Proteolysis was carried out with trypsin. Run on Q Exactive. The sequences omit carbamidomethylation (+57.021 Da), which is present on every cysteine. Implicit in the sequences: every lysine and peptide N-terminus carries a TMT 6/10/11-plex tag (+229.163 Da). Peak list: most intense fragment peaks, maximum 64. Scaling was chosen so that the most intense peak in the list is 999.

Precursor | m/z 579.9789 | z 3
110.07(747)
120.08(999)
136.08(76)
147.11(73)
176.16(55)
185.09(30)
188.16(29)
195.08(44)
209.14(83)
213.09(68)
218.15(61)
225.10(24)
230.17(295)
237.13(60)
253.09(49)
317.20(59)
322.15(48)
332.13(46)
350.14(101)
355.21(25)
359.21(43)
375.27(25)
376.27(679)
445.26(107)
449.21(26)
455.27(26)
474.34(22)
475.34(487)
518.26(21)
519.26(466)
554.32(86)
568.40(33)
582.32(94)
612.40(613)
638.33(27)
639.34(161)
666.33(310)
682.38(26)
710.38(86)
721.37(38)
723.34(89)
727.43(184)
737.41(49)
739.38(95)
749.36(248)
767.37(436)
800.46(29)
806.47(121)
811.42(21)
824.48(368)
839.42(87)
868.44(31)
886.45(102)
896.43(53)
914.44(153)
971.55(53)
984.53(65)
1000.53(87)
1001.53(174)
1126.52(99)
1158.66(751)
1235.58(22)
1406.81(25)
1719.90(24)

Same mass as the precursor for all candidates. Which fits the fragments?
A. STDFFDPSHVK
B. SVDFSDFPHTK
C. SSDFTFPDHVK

SSDFTFPDHVK, listed as C.

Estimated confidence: very high, 99%
Fragment annotation:
120.08 → imm F
110.07 → imm H
376.27 → y1
612.40 → y3
475.34 → y2
519.26 → b3
767.37 → b5
824.48 → y5
666.33 → b4
230.17 → cleaved tag
749.36 → b5-H2O
727.43 → y4
914.44 → b6
806.47 → y5-H2O
886.45 → a6
350.14 → internal-PDH
1126.52 → b8
739.38 → a5
209.14 → internal-HV-CO
213.09 → internal-PD
237.13 → internal-HV
317.20 → b1
896.43 → b6-H2O
971.55 → y6
253.09 → internal-DH
185.09 → internal-PD-CO
638.33 → a4
449.21 → internal-PDHV
355.21 → y4-H2O^2+
225.10 → internal-DH-CO